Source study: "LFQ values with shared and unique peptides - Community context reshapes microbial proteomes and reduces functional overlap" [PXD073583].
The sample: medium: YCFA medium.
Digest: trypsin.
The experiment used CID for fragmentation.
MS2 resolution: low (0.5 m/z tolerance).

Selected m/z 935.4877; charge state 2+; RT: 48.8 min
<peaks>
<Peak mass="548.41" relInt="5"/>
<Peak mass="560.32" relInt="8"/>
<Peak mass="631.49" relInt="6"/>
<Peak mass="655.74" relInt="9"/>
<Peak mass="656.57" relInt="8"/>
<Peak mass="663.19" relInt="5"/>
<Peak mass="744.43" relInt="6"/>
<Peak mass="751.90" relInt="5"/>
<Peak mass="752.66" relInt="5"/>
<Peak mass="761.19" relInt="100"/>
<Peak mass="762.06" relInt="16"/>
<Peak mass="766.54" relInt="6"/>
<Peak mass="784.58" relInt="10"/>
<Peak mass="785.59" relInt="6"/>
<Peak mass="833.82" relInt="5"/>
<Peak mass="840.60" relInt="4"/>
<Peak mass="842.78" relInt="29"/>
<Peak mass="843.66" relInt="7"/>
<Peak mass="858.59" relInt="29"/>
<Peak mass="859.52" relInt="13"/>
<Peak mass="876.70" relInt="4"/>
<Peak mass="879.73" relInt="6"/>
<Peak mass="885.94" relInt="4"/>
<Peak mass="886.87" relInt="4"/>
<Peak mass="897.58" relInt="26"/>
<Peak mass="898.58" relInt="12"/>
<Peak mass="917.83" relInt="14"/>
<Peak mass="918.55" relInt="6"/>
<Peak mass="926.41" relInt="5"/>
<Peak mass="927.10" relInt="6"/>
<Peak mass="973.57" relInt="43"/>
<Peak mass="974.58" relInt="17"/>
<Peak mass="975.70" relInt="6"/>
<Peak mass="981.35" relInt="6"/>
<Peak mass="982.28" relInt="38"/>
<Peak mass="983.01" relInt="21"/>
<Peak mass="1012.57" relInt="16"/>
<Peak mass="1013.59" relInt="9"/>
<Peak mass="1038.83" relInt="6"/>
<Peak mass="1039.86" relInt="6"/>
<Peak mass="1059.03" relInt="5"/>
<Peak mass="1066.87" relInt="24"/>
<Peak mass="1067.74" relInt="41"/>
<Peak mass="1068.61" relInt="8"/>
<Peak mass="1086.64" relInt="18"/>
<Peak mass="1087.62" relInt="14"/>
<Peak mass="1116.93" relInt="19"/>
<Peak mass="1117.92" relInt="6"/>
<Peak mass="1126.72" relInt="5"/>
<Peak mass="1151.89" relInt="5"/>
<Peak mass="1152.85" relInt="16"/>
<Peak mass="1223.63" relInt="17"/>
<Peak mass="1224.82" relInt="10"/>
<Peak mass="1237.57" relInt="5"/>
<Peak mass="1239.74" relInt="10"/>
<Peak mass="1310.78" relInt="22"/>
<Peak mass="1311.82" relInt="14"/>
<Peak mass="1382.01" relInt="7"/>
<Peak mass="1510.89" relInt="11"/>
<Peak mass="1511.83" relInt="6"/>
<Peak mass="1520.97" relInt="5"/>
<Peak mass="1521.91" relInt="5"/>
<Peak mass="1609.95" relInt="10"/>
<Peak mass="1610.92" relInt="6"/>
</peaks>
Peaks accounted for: 631.49 is y6, 744.43 is y7, 858.59 is y8, 973.57 is y9, 1086.64 is y10, 1223.63 is y11, 1520.97 is y14, 761.19 is y14++, 842.78 is y15++, 784.58 is b7, 897.58 is b8, 1012.57 is b9, 1126.72 is b10, 1239.74 is b11, 1510.89 is b14, 1609.95 is b15, 840.60 is y8-H2O, 766.54 is b7-H2O, 1310.78 is y12 or b12, 785.59 is b7 iso1, 859.52 is y8 iso1, 898.58 is b8 iso1, 974.58 is y9 iso1, 1013.59 is b9 iso1, 1087.62 is y10 iso1, 1224.82 is y11 iso1, 1511.83 is b14 iso1, 1521.91 is y14 iso1, 1610.92 is b15 iso1
Candidate sequences: {"VSYPISHIN(deam)NIAAEVNK": "good", "VSYPISHINN(deam)IAAEVNK": "speculative"}
Explained intensity: 57%
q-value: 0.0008
Taxon: Butyrivibrio fibrisolvens
Precursor neutral mass: 1868.961 Da
Stretches of unproven order: V1-S2, P4-S6, A12-E14, N16-K17